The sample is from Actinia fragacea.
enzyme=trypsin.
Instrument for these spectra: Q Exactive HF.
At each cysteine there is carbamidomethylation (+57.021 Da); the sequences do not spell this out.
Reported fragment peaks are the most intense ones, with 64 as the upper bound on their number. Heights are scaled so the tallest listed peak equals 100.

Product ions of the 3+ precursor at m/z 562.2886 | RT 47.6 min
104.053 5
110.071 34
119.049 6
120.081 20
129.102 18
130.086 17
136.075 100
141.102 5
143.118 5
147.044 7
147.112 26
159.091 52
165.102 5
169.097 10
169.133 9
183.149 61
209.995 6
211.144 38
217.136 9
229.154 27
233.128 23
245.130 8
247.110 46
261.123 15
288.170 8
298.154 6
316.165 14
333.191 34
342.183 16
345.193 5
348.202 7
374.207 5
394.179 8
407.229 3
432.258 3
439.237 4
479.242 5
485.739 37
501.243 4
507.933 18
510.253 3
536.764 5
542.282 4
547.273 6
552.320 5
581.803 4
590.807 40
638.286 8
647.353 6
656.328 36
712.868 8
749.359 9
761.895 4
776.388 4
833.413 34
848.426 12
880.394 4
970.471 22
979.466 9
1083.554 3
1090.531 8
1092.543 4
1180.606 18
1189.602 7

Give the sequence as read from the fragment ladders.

The precursor at m/z 562.2886, charge 3+, has a neutral mass of 1683.844 Da.

We read the y series from the C-terminus, starting from water plus a proton (19.018):
y1 147.112: +128.094 = K
y2 333.191: +186.079 = W
y3 432.258: +99.067 = V
y? 647.353: +215.095 = a gap, perhaps N + T, or Q + S
y? 776.388: +129.035 = E
y? 833.413: +57.025 = G
y? 970.471: +137.058 = H
y? 1083.554: +113.083 = L/I
y? 1180.606: +97.052 = P
From the end of the y ladder to the whole peptide (MH+): 504.25 = a gap, left open

b ladder, starting at 1.007 for a proton, read from the N-terminus:
b2 261.123: +260.116 = a gap, perhaps L/I + M(+15.99), or P + Y
b3 374.207: +113.084 = L/I

From b 374.207, y 1180.606 and the neutral mass: 131.05 = M

That gives (260.116 Da)LMPLHGE(215.095 Da)VWK; these steps do not settle the rest. Read L as L or I.

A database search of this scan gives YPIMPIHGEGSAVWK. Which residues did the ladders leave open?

YP accounts for the 260.116 gap (calc. 260.116).
GSA accounts for the 215.095 gap (calc. 215.091).
Whole peptide: calculated 1683.844 Da, measured 1683.844.

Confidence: firm, 99%
Identified fragments:
y1+ 147.112
y2+ 333.191
y3+ 432.258
y6+ 647.353
y7+ 776.388
y8+ 833.413
y9+ 970.471
y9++ 485.739
y10+ 1083.554
y10++ 542.282
y11+ 1180.606
y11++ 590.807
y12++ 656.328
y13++ 712.868
y14+++ 507.933
b2+ 261.123
b3+ 374.207
y1-H2O+ 129.102
y1-NH3+ 130.086
y2-NH3+ 316.165
y11-H2O++ 581.803
a2+ 233.128
int. PI-CO 183.149
int. PI 211.144
int. IM-CO 217.136
int. IM 245.130
int. PIM 342.183
int. PIH 348.202
int. PIMP 439.237
int. MPIH 479.242
int. PIMPI 552.320
Imm-M 104.053
Imm-H 110.071
Imm-Y 136.075
Imm-W 159.091